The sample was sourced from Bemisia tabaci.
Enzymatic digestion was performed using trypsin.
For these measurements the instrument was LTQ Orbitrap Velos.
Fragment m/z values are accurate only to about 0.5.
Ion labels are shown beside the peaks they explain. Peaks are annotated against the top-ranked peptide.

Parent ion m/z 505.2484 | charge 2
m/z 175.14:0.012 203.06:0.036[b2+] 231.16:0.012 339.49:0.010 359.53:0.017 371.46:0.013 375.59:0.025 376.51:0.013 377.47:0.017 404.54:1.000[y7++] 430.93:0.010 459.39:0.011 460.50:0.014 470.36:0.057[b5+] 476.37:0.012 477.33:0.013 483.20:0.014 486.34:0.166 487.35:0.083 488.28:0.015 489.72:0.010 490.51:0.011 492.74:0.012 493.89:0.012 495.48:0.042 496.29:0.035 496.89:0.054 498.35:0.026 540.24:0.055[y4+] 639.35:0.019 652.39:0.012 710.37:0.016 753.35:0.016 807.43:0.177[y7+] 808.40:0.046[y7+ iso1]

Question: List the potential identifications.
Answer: SDPAVYTEK (good, 90%)

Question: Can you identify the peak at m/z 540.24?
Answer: The identity of the m/z 540.24 peak is y4+: the last 4 residues (YTEK), charge 1+.

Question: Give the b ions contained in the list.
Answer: b2 and b5.

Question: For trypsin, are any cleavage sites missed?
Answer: No missed cleavages.